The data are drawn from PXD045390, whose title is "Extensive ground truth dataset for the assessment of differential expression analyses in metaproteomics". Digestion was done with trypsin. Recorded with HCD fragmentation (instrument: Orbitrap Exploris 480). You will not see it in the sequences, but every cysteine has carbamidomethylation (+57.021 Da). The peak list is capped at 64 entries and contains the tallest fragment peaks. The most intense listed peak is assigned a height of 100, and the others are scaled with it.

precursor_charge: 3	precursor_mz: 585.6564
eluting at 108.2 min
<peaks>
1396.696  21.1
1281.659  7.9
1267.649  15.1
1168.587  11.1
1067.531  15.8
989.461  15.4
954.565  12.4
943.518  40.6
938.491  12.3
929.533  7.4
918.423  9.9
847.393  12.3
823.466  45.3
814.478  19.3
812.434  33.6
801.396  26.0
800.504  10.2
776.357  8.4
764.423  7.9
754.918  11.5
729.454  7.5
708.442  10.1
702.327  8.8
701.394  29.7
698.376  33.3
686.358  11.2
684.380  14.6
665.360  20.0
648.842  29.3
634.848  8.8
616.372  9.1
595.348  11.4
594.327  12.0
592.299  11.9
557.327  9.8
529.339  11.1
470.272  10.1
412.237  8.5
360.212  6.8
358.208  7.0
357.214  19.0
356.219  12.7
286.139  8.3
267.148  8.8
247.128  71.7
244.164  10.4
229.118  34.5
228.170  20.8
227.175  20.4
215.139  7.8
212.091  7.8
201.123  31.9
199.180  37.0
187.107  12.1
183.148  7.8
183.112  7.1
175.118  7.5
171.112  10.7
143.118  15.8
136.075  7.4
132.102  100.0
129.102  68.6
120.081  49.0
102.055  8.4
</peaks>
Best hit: VKESLEDPERLVLDL, very strong, 99%
Modified residues: none
Molecular formula: C77H131N19O27
Monoisotopic mass: 1753.9462 Da
Precursor error: +0.7 ppm
Bond coverage: 9 of 14
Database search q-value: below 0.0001
Stretches of unproven order: V1-K2, S4-L5, E6-D7, P8-R10
Assignments:
<peaks>
1396.696  21.1 <unassigned>
1281.659  7.9 <unassigned>
1267.649  15.1 <unassigned>
1168.587  11.1 <unassigned>
1067.531  15.8 <unassigned>
989.461  15.4 <unassigned>
954.565  12.4 <y8>
943.518  40.6 <unassigned>
938.491  12.3 <unassigned>
929.533  7.4 <unassigned>
918.423  9.9 <unassigned>
847.393  12.3 <unassigned>
823.466  45.3 <unassigned>
814.478  19.3 <unassigned>
812.434  33.6 <b14++>
801.396  26.0 <b7>
800.504  10.2 <unassigned>
776.357  8.4 <unassigned>
764.423  7.9 <unassigned>
754.918  11.5 <b13++>
729.454  7.5 <unassigned>
708.442  10.1 <int(PERLVL)>
702.327  8.8 <unassigned>
701.394  29.7 <unassigned>
698.376  33.3 <b12++>
686.358  11.2 <unassigned>
684.380  14.6 <unassigned>
665.360  20.0 <unassigned>
648.842  29.3 <b11++>
634.848  8.8 <unassigned>
616.372  9.1 <unassigned>
595.348  11.4 <unassigned>
594.327  12.0 <unassigned>
592.299  11.9 <b10++>
557.327  9.8 <b5>
529.339  11.1 <unassigned>
470.272  10.1 <unassigned>
412.237  8.5 <unassigned>
360.212  6.8 <y3>
358.208  7.0 <unassigned>
357.214  19.0 <b3>
356.219  12.7 <y6-NH3++>
286.139  8.3 <unassigned>
267.148  8.8 <unassigned>
247.128  71.7 <y2>
244.164  10.4 <unassigned>
229.118  34.5 <y2-H2O>
228.170  20.8 <b2>
227.175  20.4 <unassigned>
215.139  7.8 <unassigned>
212.091  7.8 <unassigned>
201.123  31.9 <unassigned>
199.180  37.0 <unassigned>
187.107  12.1 <unassigned>
183.148  7.8 <unassigned>
183.112  7.1 <unassigned>
175.118  7.5 <unassigned>
171.112  10.7 <unassigned>
143.118  15.8 <unassigned>
136.075  7.4 <unassigned>
132.102  100.0 <y1>
129.102  68.6 <unassigned>
120.081  49.0 <unassigned>
102.055  8.4 <imm(E)>
</peaks>